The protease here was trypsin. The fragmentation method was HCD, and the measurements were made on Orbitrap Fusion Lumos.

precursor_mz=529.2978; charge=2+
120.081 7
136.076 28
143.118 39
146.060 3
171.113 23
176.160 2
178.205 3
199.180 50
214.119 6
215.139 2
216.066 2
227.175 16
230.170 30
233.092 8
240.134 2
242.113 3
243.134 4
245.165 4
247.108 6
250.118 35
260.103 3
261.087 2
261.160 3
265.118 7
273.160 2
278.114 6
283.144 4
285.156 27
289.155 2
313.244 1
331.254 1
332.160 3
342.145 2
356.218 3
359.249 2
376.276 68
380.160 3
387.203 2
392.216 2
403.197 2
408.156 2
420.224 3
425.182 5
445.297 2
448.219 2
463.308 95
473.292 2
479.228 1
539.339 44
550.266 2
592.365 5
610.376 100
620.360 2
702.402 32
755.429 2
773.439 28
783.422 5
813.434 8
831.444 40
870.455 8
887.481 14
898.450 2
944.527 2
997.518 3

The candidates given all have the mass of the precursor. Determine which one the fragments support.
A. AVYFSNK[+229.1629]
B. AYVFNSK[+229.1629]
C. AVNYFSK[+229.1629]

Candidate C: AVNYFSK[+229.1629]. Series b and y, matched ions: 3 for A, 2 for B and 8 for C.

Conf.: 98%
Peaks accounted for: {"F immonium": 120.08, "Y immonium": 136.08, "a2": 143.12, "b2": 171.11, "int VN": 214.12, "intact tag": 230.17, "int NY-CO": 250.12, "int NY": 278.11, "b3": 285.16, "y1-NH3": 359.25, "y1": 376.28, "a4": 420.22, "int NYF": 425.18, "y2-H2O": 445.30, "b4": 448.22, "y2": 463.31, "y3-H2O": 592.37, "y3": 610.38, "y4-H2O": 755.43, "y4": 773.44, "y5-NH3": 870.46, "y5": 887.48}